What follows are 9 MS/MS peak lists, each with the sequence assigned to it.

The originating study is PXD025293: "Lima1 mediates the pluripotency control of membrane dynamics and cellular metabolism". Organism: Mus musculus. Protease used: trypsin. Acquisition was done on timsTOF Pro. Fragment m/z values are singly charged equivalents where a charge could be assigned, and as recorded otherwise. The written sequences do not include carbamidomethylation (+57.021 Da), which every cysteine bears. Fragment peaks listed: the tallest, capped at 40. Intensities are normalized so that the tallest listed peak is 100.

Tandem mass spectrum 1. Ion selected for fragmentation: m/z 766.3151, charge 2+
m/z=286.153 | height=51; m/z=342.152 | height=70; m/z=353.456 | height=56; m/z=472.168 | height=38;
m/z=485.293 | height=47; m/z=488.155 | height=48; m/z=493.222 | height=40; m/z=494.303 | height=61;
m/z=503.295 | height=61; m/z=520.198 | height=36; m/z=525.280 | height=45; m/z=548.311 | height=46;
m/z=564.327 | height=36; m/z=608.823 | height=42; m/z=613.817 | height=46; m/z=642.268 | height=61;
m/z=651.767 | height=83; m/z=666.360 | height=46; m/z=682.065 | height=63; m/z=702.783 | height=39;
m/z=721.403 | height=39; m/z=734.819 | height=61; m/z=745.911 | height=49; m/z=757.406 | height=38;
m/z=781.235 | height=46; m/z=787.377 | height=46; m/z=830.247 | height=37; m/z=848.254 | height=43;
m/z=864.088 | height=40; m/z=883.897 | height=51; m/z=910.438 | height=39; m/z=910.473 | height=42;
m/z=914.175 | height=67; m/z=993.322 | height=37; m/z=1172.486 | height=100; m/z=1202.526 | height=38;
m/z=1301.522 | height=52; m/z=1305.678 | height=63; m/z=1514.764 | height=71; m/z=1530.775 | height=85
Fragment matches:
y4: 503.295
y5: 666.360
y7: 910.438
y9: 1172.486
y10: 1301.522
y10-H2O^2: 642.268
b7-H2O: 848.254
Candidate: TEEDM(+15.99)DEYVWAK, 0.90
Precursor neutral mass: 1530.616 Da; Residues whose order the peaks leave open: T1-E2, D4-M5, D6-E7, V9-K12

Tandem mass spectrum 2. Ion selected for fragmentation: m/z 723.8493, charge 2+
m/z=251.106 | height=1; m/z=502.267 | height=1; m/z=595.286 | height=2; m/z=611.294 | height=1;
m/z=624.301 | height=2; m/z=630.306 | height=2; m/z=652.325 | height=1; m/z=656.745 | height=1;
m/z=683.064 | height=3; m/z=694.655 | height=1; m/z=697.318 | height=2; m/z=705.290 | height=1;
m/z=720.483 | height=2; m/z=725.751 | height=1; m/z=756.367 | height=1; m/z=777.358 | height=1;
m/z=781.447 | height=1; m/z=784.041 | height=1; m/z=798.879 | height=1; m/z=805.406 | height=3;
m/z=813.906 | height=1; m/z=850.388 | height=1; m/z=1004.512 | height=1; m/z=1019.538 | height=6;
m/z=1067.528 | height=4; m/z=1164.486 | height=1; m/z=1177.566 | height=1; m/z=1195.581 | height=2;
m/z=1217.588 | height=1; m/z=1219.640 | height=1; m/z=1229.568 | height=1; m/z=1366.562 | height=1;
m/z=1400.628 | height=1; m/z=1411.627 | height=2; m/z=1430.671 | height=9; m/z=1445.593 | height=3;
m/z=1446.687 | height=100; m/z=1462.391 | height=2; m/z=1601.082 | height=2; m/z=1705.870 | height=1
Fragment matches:
y5: 652.325
y9: 1067.528
y10: 1195.581
y10-H2O: 1177.566
b7-H2O: 777.358
parent: 1446.687
Candidate: HNQTNSILFCGR, 0.90
Precursor neutral mass: 1445.684 Da; Residues whose order the peaks leave open: H1-N2, T4-I7, L8-R12

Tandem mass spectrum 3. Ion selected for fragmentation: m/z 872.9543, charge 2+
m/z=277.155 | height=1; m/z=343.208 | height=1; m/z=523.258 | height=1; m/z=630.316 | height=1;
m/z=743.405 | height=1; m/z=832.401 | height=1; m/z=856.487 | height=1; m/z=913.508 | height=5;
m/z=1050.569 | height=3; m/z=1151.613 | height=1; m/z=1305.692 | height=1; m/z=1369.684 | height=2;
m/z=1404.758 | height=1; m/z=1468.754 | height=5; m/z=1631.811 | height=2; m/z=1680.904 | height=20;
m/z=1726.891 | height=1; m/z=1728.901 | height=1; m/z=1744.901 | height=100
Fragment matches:
y3: 343.208
y6: 630.316
y7: 743.405
y8: 856.487
y9: 913.508
y10: 1050.569
y11: 1151.613
y13: 1369.684
y14: 1468.754
y15: 1631.811
b2: 277.155
b4: 523.258
b7: 832.401
y13-CH4SO: 1305.692
y14-CH4SO: 1404.758
parent: 1744.901
Candidate: IYVM(+15.99)ATHGILSAEAPR, 0.99
Precursor neutral mass: 1743.894 Da; Residues whose order the peaks leave open: S11-E13, A14-R16

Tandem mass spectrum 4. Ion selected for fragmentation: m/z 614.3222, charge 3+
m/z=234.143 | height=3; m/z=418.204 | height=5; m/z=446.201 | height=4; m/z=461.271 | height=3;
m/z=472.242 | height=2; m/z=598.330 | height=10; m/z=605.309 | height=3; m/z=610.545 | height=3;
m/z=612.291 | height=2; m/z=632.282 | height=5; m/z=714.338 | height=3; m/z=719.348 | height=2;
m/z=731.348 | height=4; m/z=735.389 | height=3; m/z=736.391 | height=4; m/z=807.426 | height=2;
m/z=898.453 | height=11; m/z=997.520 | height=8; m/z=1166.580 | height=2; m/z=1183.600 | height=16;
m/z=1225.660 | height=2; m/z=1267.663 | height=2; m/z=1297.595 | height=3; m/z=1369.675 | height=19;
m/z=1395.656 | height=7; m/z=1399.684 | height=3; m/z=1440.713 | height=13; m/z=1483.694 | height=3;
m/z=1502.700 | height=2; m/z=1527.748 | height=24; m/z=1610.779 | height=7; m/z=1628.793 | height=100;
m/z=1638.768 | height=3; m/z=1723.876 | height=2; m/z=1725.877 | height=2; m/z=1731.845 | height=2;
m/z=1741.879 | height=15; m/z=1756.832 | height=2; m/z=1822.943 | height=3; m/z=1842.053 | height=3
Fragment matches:
y2: 234.143
y4: 461.271
y5: 598.330
y6: 735.389
y7: 898.453
y8: 997.520
y9: 1183.600
y10: 1369.675
y11: 1440.713
y12: 1527.748
y13: 1628.793
y14: 1741.879
y9-NH3: 1166.580
y13-H2O: 1610.779
y14-H2O: 1723.876
int TSAW: 446.201
Candidate: VITSAWWVYHHQVSK, 0.99
Precursor neutral mass: 1839.945 Da; Residues whose order the peaks leave open: Q12-V13, S14-K15

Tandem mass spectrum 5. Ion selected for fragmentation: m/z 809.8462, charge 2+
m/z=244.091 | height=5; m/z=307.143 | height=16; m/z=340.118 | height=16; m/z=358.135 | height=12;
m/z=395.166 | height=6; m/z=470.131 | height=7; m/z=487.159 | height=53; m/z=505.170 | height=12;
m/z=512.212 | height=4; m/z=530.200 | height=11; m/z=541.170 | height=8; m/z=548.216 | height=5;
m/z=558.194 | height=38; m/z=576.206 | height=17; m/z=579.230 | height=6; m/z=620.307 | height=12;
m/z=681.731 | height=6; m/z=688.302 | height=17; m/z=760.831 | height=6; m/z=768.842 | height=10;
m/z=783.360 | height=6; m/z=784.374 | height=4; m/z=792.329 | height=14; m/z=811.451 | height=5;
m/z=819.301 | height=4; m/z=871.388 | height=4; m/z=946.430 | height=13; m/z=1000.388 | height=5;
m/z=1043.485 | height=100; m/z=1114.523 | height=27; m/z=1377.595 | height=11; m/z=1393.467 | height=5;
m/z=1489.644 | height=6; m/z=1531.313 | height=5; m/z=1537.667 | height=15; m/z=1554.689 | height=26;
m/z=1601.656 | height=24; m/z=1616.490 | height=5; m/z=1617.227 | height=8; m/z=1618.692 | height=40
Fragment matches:
y2: 307.143
y5: 620.307
y6: 783.360
y7: 946.430
y8: 1043.485
y9: 1114.523
y11^2: 688.302
y12: 1489.644
b2: 244.091
b3: 358.135
b4: 505.170
b5: 576.206
b4-H2O: 487.159
b5-CH4SO: 512.212
b5-H2O: 558.194
b7-NH3: 819.301
a5: 548.216
parent: 1618.692
Candidate: ENNM(+15.99)APYYEALCK, 0.99
Precursor neutral mass: 1617.678 Da; Residues whose order the peaks leave open: E9-L11, C12-K13

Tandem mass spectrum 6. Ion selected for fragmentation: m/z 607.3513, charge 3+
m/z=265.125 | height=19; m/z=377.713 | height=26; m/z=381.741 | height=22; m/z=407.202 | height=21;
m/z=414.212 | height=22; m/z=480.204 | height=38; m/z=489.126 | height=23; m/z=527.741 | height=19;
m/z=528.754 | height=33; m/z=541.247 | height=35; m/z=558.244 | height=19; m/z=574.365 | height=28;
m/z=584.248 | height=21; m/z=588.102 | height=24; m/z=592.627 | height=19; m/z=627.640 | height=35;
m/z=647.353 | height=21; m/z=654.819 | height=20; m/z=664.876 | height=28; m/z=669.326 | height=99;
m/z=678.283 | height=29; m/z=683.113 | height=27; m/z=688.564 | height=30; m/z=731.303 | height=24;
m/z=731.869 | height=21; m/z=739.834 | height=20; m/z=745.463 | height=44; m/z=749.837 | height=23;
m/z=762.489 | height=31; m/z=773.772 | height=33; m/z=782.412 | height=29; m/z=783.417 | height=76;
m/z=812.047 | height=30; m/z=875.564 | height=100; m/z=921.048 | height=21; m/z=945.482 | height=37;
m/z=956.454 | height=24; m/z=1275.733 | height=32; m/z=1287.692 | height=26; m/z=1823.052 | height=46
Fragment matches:
y6: 762.489
y6^2: 381.741
y7: 875.564
b6: 669.326
b7: 782.412
b8: 945.482
y6-NH3: 745.463
Candidate: GTRPEQLYIQVFLKK, 0.90
Precursor neutral mass: 1819.032 Da; Residues whose order the peaks leave open: G1-Q6, Q10-K15

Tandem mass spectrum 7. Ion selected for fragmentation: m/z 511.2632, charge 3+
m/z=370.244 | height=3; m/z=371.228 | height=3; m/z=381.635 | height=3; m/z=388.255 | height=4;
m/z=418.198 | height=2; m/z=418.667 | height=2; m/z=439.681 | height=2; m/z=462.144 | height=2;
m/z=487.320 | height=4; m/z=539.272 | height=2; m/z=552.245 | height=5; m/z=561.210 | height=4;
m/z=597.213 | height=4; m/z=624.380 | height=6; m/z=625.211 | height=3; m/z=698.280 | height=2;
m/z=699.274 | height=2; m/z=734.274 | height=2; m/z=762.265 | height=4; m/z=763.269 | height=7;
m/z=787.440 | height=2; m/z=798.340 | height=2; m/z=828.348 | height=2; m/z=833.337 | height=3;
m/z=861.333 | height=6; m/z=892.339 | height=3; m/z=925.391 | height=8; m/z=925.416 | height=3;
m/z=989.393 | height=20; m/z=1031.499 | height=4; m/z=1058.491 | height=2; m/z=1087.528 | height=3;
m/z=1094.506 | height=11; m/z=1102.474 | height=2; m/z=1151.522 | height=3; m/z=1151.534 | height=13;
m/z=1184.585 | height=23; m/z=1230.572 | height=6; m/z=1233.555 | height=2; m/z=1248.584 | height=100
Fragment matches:
y3: 388.255
y4: 487.320
y5: 624.380
y6: 787.440
y8: 1094.506
y9: 1151.534
y10: 1248.584
y3-H2O: 370.244
y3-NH3: 371.228
y9-CH4SO: 1087.528
y10-CH4SO: 1184.585
int PGCM(+15.99): 462.144
int PGCM(+15.99)Y: 625.211
int PGCM(+15.99)YH: 762.265
Candidate: GLLPGCM(+15.99)YHVQLK, 0.99
Precursor neutral mass: 1530.768 Da; Residues whose order the peaks leave open: G1-L3, C6-M7, Q11-K13

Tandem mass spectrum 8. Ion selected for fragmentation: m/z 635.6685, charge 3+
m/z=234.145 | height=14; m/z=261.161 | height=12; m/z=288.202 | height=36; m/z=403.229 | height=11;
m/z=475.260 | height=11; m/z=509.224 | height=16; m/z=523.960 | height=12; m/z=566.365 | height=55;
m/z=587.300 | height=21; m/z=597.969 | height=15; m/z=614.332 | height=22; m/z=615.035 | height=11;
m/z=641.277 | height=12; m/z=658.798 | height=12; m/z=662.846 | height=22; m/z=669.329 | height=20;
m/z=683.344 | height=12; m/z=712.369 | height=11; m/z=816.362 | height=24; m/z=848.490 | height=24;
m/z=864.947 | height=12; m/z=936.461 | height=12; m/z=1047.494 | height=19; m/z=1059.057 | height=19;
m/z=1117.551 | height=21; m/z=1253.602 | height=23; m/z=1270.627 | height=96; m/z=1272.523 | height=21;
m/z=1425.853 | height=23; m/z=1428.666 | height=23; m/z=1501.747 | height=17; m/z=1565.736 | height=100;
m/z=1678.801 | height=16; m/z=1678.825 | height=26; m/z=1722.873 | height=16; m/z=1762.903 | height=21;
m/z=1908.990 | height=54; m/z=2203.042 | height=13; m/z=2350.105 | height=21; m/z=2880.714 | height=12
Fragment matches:
y2: 288.202
y3: 403.229
y5: 669.329
y6: 816.362
y11: 1428.666
y12: 1565.736
y13: 1678.825
y14^3: 597.969
b7: 848.490
parent-CH4SO^3: 614.332
Candidate: LLLHLEELQM(+15.99)EHDIR, 0.99
Precursor neutral mass: 1903.984 Da; Residues whose order the peaks leave open: L5-E7, L8-Q9, E11-H12, I14-R15

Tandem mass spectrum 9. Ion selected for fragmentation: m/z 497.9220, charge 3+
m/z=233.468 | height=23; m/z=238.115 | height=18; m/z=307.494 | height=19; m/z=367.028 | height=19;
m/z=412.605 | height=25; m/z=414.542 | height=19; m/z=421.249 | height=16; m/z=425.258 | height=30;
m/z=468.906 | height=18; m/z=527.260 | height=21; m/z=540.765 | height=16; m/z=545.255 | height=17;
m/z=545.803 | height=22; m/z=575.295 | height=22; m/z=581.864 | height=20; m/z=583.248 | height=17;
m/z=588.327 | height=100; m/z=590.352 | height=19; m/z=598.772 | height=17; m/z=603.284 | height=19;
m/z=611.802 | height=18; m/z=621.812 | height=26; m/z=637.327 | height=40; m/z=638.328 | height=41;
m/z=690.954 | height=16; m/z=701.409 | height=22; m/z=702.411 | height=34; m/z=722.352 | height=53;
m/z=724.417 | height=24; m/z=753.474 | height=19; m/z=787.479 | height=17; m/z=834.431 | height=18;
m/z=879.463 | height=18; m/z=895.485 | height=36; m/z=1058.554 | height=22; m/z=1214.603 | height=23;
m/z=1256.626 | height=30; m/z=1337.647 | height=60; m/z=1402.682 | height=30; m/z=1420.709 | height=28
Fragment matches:
y3: 425.258
y4: 588.327
y5: 701.409
y7: 895.485
y8: 1058.554
y10^2: 637.327
y11: 1420.709
y10-NH3: 1256.626
y11-H2O: 1402.682
Candidate: AFSQYGHLYIHR, 0.99
Precursor neutral mass: 1490.744 Da; Residues whose order the peaks leave open: S3-Q4, G6-H7, I10-R12